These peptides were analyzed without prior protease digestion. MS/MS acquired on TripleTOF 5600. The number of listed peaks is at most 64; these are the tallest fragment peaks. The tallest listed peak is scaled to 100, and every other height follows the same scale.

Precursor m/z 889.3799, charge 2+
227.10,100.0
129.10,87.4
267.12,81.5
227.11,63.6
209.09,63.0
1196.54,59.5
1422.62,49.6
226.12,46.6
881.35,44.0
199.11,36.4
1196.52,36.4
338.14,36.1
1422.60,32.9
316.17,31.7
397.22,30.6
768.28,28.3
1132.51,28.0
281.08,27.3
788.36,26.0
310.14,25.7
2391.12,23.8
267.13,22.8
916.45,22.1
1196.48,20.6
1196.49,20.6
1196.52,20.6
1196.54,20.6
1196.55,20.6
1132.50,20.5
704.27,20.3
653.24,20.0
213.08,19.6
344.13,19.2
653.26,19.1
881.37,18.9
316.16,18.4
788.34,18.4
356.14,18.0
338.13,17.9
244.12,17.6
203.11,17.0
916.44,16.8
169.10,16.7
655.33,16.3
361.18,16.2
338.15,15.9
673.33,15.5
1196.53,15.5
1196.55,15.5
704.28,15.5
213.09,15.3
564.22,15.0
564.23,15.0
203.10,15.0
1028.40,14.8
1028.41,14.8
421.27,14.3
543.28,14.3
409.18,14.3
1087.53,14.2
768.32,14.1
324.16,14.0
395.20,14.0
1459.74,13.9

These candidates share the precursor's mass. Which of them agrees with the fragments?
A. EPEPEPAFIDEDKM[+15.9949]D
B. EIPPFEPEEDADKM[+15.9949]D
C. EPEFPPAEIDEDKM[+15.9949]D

A. Match counts for b and y ions: 10 for A, 3 for B and 8 for C.

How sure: very high
Peak labels: 199.11 (a2), 209.09 (b2-H2O), 227.10 (b2), 281.08 (y2), 338.14 (b3-H2O), 356.14 (b3), 409.18 (y3), 564.23 (b5-H2O), 653.24 (y5), 704.27 (y6-CH4SO), 768.28 (y6), 881.35 (y7), 1028.41 (y8), 1132.51 (y10-CH4SO), 1196.52 (y10), 1422.60 (y12)